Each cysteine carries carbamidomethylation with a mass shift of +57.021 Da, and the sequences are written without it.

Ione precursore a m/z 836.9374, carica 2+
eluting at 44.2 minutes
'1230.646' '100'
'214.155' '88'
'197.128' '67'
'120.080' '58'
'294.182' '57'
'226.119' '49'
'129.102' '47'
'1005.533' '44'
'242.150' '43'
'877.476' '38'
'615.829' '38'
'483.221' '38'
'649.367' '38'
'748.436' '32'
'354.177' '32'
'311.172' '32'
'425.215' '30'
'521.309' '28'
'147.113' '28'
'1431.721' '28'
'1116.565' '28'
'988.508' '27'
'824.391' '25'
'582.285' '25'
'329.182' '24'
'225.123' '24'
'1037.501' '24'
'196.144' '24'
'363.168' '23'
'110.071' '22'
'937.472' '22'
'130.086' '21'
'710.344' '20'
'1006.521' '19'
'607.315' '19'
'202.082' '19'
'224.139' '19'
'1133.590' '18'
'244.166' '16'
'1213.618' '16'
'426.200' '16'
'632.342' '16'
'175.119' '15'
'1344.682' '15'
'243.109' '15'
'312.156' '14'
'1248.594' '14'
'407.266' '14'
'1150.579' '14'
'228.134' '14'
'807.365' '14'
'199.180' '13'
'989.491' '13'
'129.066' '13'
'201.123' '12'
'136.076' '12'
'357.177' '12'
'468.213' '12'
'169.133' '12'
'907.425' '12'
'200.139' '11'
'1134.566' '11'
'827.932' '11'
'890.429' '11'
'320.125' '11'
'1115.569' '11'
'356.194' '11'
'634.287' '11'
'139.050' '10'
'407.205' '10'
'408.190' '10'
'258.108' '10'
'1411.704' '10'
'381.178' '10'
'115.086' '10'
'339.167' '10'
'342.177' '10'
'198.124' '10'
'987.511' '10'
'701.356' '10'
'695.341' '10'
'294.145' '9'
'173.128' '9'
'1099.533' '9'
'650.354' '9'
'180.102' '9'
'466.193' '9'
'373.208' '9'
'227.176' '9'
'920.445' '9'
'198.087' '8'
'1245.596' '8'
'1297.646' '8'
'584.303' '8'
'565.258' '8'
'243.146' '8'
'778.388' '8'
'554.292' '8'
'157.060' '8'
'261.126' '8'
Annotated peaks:
ion	m/z
y1 +K	147.113
y2 +F	294.182
y3 +I	407.266
y4 +N	521.309
y5 +Q	649.367
y6 +V	748.436
y7 +E	877.476
y8 +Q	1005.533
y9 +Q	1133.590
y10 +P	1230.646
y10++	615.829
y11 +N	1344.682
y12 +S	1431.721
b2 +QL	242.150
b3 +S	329.182
y1-H2O	129.102
y1-NH3	130.086
y5-NH3	632.342
y8-NH3	988.508
y9-NH3	1116.565
y10-NH3	1213.618
y10-NH3++	607.315
b2-H2O	224.139
b2-NH3	225.123
b3-H2O	311.172
b3-NH3	312.156
b4-H2O	425.215
b4-NH3	426.200
b7-H2O	778.388
b8-H2O	907.425
b10-H2O	1134.566
b11-H2O	1248.594
a2	214.155
prec-H2O++	827.932
internal-LS-CO	173.128
internal-PQ-CO	198.124
internal-VQ-CO	200.139
internal-LS	201.123
internal-SN	202.082
internal-PQ	226.119
internal-VQ	228.134
internal-QN	243.109
internal-QE	258.108
internal-QEV-H2O	339.167
internal-VQN	342.177
internal-PQQ	354.177
internal-QNI	356.194
internal-QEV	357.177
internal-PQQE	483.221
internal-PQQEV	582.285
internal-PQQEVQ	710.344
imm F	120.080
Sequence: QLSNPQQEVQNIFK
Reliability: confident, 99%
Modified residues: none
Precursor mass error: +1.3 ppm
Backbone bonds with an ion: 12 of 13
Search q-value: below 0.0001
From protein: AP-2 complex subunit alpha-2 (AP2A2, O94973)
Protein positions: 843-856
Precursor neutral mass: 1671.860 Da

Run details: The origin of the sample is Homo sapiens. Sample details: strain: HEK293T; material: cells; genotype: control vector; treatment: control (empty vector); extract: anti-Flag immunoprecipitation. Protease used: trypsin. For these measurements the instrument was Orbitrap Fusion Lumos and fragmentation was done by HCD.